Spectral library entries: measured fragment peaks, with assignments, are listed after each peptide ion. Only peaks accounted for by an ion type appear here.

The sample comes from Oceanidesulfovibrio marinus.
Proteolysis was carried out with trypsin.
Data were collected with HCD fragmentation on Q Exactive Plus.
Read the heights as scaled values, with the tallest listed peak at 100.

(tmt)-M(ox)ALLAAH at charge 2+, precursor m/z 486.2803
110.071	50	Imm-H
156.076	100	y1
209.103	5	y2-H2O
227.113	16	y2
230.170	12	whole tag
298.150	4	y3
377.205	1	b1
384.243	2	b2-CH4SO
448.242	4	b2
454.281	26	parent-CH4SO++
497.327	7	b3-CH4SO
561.325	8	b3
610.411	12	b4-CH4SO
674.409	10	b4
681.449	20	b5-CH4SO
745.447	11	b5
752.486	16	b6-CH4SO
816.484	7	b6
Confidence in the match: almost certain

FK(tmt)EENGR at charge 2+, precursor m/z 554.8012
112.087	28	Imm-R-NH3
120.081	28	Imm-F
158.092	51	y1-NH3
175.119	100	y1
215.114	23	y2-NH3
230.170	91	whole tag
232.140	23	y2
329.156	26	y3-NH3
346.183	73	y3
475.225	51	y4
505.334	22	b2
545.795	35	parent-H2O++
546.290	76	parent-NH3++
604.269	17	y5
634.378	41	b3
735.425	14	a4
763.421	37	b4
877.460	33	b5
Confidence in the match: almost certain